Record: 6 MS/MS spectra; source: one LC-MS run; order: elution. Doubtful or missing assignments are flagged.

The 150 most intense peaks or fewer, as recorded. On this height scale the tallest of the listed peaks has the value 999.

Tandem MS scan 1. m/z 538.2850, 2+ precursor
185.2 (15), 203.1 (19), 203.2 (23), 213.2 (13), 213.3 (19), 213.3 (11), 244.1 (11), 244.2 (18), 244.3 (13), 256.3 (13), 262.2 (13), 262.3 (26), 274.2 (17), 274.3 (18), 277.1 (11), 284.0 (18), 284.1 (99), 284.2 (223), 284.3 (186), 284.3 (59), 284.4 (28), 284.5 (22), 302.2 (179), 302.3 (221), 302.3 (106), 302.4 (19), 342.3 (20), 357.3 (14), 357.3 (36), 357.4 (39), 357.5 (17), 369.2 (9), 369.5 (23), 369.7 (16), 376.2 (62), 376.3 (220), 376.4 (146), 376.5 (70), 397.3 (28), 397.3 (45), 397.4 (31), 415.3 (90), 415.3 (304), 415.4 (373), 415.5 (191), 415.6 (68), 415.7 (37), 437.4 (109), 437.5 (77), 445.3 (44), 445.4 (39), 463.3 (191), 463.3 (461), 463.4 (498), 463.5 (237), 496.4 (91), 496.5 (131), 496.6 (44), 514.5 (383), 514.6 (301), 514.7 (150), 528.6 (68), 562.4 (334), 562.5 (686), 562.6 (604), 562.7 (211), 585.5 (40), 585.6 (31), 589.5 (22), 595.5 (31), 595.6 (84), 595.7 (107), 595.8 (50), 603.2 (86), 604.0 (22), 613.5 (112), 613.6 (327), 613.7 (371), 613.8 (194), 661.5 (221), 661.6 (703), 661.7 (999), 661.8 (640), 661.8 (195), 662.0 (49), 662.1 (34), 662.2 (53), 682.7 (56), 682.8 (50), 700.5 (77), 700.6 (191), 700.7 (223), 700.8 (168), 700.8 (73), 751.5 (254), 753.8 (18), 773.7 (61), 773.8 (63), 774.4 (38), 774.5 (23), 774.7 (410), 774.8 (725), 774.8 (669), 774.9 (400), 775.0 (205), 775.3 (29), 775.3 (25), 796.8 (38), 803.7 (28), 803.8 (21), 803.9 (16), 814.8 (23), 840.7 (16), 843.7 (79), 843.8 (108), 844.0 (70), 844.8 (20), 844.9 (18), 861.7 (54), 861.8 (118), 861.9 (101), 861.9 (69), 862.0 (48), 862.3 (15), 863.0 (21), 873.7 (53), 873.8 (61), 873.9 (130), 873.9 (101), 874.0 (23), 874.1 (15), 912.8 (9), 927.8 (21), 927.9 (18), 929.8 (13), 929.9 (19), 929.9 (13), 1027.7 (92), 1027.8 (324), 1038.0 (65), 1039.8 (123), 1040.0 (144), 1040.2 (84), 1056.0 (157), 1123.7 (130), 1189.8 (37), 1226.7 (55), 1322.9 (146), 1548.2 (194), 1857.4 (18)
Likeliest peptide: DSVIVVSNDK
Est. probability: 85%
Peak assignments: 262.3 (y2+ +DK); 376.3 (y3+ +N); 463.4 (y4+ +S); 562.5 (y5+ +V); 661.7 (y6+ +V); 774.8 (y7+ +I); 873.9 (y8+ +V); 437.4 (y8++); 203.2 (b2+ +DS); 302.3 (b3+ +V); 415.4 (b4+ +I); 514.5 (b5+ +V); 613.7 (b6+ +V); 700.7 (b7+ +S); 814.8 (b8+ +N); 445.3 (y4-H2O+); 284.2 (b3-H2O+); 397.3 (b4-H2O+); 496.5 (b5-H2O+); 595.7 (b6-H2O+); 682.7 (b7-H2O+); 796.8 (b8-H2O+); 585.5 (a6+)

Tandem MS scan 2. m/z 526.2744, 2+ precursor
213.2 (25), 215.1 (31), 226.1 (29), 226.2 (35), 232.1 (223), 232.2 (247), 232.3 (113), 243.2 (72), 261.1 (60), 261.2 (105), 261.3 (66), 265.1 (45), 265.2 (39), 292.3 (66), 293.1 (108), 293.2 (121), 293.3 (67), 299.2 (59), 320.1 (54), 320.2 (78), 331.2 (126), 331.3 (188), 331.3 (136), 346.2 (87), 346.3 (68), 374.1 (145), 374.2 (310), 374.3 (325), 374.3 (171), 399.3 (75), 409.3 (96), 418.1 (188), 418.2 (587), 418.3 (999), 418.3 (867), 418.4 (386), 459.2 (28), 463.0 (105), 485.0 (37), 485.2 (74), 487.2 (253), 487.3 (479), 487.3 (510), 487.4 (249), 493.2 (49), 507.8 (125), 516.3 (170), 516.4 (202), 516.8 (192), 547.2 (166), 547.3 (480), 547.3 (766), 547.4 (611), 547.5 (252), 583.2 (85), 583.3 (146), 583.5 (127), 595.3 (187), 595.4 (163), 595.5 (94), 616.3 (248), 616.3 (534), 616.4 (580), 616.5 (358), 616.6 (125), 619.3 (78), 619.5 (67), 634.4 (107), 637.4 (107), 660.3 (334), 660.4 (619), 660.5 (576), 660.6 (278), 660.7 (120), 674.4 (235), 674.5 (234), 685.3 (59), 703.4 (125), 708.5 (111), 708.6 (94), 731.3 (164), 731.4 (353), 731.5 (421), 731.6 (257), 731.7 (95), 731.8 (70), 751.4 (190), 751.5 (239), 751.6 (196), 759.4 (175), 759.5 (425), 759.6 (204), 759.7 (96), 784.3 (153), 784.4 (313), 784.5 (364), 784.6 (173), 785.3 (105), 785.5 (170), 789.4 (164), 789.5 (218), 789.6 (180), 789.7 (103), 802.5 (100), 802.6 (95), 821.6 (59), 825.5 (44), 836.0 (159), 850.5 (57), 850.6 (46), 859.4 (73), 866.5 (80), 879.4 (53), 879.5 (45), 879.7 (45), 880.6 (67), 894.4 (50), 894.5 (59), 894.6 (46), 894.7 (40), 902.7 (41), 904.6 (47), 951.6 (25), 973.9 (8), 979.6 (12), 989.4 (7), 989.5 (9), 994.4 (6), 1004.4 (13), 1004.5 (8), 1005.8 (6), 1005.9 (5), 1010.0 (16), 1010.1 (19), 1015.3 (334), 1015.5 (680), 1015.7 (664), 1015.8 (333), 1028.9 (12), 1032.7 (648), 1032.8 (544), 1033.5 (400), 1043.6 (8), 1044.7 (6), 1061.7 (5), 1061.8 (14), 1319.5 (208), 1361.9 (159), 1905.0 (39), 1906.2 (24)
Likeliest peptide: EYVLESVGR
Est. probability: 90%
Peak assignments: 232.2 (y2+ +GR); 331.3 (y3+ +V); 418.3 (y4+ +S); 547.3 (y5+ +E); 660.4 (y6+ +L); 759.5 (y7+ +V); 293.2 (b2+ +EY); 634.4 (b5+ +VLE); 215.1 (y2-NH3+); 904.6 (y8-H2O+); 374.3 (b3-H2O+); 487.3 (b4-H2O+); 616.4 (b5-H2O+); 703.4 (b6-H2O+); 802.5 (b7-H2O+); 859.4 (b8-H2O+); 265.1 (a2+)

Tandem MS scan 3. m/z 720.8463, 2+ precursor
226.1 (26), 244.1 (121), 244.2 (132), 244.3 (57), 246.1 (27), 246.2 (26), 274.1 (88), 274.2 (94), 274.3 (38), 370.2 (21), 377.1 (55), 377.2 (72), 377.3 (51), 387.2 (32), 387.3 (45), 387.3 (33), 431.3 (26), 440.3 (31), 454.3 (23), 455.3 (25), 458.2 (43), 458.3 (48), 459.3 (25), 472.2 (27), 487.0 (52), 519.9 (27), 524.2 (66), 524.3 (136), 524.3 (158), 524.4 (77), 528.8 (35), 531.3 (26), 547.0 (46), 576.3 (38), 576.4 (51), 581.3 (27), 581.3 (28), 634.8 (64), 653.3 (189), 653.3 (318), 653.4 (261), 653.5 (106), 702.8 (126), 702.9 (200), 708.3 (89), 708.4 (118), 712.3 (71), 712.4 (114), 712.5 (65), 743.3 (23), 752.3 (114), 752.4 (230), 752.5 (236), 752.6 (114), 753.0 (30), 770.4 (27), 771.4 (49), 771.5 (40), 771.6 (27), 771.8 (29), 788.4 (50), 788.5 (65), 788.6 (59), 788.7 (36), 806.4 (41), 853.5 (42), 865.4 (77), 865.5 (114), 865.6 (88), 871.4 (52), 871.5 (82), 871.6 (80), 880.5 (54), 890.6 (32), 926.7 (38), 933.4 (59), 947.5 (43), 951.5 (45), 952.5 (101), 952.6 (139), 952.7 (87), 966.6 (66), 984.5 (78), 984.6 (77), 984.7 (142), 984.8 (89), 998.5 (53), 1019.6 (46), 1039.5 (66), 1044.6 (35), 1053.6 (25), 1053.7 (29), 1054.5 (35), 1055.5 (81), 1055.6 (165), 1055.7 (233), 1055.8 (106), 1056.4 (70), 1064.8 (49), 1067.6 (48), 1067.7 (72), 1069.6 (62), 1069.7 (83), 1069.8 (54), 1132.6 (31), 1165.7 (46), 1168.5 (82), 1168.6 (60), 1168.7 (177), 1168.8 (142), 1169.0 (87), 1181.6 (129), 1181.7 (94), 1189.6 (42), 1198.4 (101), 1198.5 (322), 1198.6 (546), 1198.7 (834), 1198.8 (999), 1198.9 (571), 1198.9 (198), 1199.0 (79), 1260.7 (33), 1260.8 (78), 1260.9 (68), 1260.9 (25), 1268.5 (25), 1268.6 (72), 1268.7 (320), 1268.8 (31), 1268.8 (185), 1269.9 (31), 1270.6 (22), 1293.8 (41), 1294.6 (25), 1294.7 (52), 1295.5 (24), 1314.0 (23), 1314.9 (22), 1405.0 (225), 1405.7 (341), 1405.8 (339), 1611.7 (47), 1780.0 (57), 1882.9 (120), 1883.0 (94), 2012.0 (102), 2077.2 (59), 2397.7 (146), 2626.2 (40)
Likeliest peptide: ATSNDSLVEFTEK
Est. probability: 90%
Peak assignments: 377.3 (y3+ +TEK); 524.3 (y4+ +F); 653.3 (y5+ +E); 752.5 (y6+ +V); 865.5 (y7+ +L); 952.6 (y8+ +S); 1067.7 (y9+ +D); 1181.6 (y10+ +N); 1268.7 (y11+ +S); 576.4 (b6+); 788.5 (b8+ +LV); 1165.7 (b11+ +EFT); 1294.7 (b12+ +E); 472.2 (b5-NH3+); 770.4 (b8-H2O+); 771.4 (b8-NH3+); 1295.5 (b12+ 13C)

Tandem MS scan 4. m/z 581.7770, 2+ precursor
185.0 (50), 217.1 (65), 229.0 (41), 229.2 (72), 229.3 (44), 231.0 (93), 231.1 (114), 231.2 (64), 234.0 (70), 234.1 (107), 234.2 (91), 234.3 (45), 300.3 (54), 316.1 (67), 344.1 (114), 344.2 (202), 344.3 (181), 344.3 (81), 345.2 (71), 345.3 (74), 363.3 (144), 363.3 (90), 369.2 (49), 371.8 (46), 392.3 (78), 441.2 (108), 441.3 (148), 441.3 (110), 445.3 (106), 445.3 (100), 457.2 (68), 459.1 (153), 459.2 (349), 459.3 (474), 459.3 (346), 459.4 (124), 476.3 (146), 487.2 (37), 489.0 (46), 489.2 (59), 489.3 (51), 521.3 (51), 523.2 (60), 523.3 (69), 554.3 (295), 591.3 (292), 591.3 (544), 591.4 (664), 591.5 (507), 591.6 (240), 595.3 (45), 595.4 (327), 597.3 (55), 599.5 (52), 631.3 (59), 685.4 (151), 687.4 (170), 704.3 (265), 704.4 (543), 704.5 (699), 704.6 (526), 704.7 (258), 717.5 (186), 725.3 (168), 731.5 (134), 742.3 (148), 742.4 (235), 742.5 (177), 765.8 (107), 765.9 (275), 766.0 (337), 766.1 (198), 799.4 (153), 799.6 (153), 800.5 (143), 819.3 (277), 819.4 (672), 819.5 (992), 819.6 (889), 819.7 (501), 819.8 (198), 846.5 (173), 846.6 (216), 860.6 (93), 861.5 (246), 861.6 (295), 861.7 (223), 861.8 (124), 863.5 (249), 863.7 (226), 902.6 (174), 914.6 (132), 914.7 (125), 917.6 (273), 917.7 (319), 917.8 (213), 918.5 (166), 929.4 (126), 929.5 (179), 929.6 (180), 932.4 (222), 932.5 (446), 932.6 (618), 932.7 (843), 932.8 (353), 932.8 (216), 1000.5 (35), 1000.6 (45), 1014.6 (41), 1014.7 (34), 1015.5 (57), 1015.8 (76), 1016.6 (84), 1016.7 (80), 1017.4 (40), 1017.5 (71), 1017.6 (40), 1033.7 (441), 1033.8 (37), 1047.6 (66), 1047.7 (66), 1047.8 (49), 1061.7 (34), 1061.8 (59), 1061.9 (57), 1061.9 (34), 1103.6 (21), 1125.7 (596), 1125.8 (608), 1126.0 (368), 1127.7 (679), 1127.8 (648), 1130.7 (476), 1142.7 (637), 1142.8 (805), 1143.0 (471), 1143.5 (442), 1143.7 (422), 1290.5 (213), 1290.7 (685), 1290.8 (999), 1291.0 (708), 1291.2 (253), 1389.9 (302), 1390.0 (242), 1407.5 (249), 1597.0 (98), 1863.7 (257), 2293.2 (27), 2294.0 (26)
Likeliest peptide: DDLDIDLESK
Est. probability: 90%
Peak assignments: 234.1 (y2+ +SK); 363.3 (y3+ +E); 476.3 (y4+ +L); 591.4 (y5+ +D); 704.5 (y6+ +I); 819.5 (y7+ +D); 932.7 (y8+ +L); 1047.6 (y9+ +D); 231.1 (b2+ +DD); 344.2 (b3+ +L); 459.3 (b4+ +D); 687.4 (b6+ +ID); 929.6 (b8+ +LE); 1016.6 (b9+ +S); 217.1 (y2-NH3+); 914.6 (y8-H2O+); 441.3 (b4-H2O+); 554.3 (b5-H2O+); 316.1 (a3+)

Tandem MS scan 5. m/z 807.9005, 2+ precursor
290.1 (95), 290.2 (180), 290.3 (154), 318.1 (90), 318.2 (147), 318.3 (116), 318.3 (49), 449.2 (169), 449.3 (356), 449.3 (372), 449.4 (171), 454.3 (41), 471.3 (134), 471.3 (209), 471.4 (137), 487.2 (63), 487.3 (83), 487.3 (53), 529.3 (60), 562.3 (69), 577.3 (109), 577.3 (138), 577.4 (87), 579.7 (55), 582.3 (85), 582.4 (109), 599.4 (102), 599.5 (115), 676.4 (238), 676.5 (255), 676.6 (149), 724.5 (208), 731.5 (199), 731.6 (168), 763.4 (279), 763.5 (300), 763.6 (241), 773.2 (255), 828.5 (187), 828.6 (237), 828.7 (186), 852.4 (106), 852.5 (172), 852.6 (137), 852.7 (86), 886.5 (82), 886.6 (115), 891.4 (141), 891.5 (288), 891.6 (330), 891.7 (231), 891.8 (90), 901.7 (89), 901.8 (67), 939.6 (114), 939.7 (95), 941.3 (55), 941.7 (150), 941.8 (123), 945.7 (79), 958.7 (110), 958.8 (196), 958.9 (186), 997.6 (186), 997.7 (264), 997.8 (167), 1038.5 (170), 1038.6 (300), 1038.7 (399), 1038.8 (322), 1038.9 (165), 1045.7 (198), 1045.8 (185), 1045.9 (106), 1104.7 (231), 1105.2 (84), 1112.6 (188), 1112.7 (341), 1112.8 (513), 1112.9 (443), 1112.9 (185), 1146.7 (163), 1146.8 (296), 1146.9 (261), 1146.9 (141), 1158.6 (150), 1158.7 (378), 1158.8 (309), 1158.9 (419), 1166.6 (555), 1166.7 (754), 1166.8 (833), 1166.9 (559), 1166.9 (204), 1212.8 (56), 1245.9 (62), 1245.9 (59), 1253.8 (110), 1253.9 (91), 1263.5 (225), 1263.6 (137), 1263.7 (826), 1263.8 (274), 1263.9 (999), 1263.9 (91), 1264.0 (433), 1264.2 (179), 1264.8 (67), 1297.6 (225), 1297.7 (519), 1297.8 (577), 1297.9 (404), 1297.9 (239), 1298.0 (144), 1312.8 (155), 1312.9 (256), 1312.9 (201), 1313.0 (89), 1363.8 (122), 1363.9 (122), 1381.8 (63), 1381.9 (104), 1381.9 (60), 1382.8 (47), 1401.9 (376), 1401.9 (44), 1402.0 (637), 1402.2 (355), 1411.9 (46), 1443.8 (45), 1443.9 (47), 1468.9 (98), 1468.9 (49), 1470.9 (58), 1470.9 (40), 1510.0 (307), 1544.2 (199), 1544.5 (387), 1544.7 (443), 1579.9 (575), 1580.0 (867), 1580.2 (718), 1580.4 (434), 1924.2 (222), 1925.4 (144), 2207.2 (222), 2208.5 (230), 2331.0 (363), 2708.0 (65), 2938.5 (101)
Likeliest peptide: (cam)-FLMQFQSNISQSK
Est. probability: 35%
Peak assignments: 562.3 (y5+); 676.5 (y6+ +N); 763.5 (y7+ +S); 891.6 (y8+ +Q); 1038.7 (y9+ +F); 1166.8 (y10+ +Q); 1297.8 (y11+ +M); 318.2 (b2+ +(cam)-FL); 577.3 (b4+ +MQ); 724.5 (b5+ +F); 852.5 (b6+ +Q); 939.6 (b7+ +S); 1253.8 (b10+ +NIS); 1381.9 (b11+ +Q); 1468.9 (b12+ +S); 1363.9 (b11-H2O+); 290.2 (a2+); 449.2 (y4+ or b3+)

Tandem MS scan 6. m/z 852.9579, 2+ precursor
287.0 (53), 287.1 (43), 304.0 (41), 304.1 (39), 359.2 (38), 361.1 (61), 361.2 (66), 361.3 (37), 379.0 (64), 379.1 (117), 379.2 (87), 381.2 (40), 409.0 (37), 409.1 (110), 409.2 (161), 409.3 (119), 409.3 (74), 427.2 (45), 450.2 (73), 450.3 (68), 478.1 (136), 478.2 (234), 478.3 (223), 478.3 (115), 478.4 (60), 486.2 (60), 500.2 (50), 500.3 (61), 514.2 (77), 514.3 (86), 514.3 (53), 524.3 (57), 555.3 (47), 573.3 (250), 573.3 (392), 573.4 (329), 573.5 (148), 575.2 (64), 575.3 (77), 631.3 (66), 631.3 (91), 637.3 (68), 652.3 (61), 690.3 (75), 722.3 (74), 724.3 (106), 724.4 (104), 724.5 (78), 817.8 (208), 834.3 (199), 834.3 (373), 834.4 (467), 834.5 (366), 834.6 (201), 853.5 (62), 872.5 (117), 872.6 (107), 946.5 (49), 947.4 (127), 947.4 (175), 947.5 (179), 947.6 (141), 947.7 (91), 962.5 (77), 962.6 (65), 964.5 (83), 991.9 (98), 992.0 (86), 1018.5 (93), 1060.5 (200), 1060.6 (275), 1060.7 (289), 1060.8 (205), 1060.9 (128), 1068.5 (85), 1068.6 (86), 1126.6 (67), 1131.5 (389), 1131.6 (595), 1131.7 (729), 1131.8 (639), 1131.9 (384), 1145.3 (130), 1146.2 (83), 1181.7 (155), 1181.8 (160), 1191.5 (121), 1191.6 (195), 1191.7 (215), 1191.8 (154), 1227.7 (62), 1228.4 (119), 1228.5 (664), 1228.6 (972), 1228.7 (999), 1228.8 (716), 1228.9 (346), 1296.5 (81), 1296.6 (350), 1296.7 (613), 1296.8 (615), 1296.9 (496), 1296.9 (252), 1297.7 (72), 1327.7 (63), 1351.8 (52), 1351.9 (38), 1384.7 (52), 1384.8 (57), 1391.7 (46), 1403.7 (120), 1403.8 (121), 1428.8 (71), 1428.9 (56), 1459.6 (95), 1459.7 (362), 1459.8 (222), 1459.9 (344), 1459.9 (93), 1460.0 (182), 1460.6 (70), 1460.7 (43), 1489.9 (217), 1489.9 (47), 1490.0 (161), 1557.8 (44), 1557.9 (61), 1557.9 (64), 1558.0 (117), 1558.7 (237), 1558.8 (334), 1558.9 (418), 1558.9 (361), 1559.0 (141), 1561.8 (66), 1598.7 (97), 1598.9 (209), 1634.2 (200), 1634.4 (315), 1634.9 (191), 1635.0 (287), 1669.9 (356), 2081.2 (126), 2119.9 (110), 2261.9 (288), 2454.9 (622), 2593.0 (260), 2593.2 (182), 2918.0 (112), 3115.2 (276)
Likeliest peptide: SQANIMGRPILDYVK
Est. probability: 85%
Peak assignments: 409.2 (y3+ +YVK); 524.3 (y4+ +D); 637.3 (y5+ +L); 1060.7 (y9+); 1191.7 (y10+ +M); 1489.9 (y13+ +ANI); 287.0 (b3+ +SQA); 514.3 (b5+ +NI); 478.3 (b9++); 1068.6 (b10+ +I); 1181.8 (b11+ +L); 1296.8 (b12+ +D); 1459.7 (b13+ +Y); 1558.9 (b14+ +V); 486.2 (a5+)

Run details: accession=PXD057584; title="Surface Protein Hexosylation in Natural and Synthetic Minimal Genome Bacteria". The study's record names Mycoplasmoides genitalium G37 and Mycoplasma mycoides subsp. capri str. GM12. The study tests whether the surface protein hexosylation system, which uses hexoses cleaved from exogenous oligosaccharides, is conserved in minimal-genome mycoplasmas, including the synthetic minimal bacterium JCVI-Syn3A. Membrane-enriched proteins were digested and analysed by LC-MS/MS to find hexosylated peptides and sites. Sample details: strain: JCVI-Syn3A; material: membrane-enriched cell fraction; genotype: synthetic minimal genome; medium: SP4 medium with 3 mg/mL maltose; time: stationary phase; extract: trypsin/Lys-C digest, C18 cleanup. Proteolysis: trypsin. The spectra were recorded on LTQ Orbitrap Velos Pro. Expect fragment mass errors of up to 0.5 m/z.